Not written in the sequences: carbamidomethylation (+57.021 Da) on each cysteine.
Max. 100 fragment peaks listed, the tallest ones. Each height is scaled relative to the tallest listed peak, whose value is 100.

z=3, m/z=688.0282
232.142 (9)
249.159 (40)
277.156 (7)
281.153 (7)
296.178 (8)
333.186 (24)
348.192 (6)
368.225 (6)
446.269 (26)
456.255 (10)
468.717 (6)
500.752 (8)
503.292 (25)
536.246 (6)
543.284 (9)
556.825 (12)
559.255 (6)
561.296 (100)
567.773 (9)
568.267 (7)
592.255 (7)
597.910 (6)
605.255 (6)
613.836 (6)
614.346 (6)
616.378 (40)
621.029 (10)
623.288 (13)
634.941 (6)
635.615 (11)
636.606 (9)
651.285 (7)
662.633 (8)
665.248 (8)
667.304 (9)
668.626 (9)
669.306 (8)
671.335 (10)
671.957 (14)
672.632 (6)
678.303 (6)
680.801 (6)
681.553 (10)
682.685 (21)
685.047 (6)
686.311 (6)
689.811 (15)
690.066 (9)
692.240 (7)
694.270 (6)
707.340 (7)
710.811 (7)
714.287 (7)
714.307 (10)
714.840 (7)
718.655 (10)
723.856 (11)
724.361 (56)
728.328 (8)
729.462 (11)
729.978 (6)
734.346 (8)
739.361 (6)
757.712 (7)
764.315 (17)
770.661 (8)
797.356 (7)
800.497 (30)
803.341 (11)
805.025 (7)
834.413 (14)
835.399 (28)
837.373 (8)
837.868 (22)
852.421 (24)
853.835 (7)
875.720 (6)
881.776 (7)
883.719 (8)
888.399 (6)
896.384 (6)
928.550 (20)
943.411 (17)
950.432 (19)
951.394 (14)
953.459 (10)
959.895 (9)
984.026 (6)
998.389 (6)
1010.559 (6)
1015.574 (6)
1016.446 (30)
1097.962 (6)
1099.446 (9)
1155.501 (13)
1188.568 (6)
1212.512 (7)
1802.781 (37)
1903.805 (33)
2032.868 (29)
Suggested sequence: HVPLMEENPSQAILTNIR
Confidence: 99%
Modified residues: none; Matched intensity: 18%; Bond coverage: 9 of 17; Precursor neutral mass: 2061.063 Da
Assignments: 503.292 [y4]; 556.825 [y10²⁺]; 559.255 [b10-NH3²⁺]; 567.773 [b10²⁺]; 613.836 [y11²⁺]; 616.378 [y5]; 623.288 [b11-NH3²⁺]; 667.304 [b12²⁺]; 707.340 [b6]; 714.840 [b13-H2O²⁺]; 723.856 [b13²⁺]; 729.462 [y6]; 800.497 [y7]; 928.550 [y8]; 950.432 [b8]; 1015.574 [y9]

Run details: Sample origin: Flavobacterium johnsoniae. The sample: medium: CYE medium. enzyme=trypsin. Instrument: timsTOF Pro.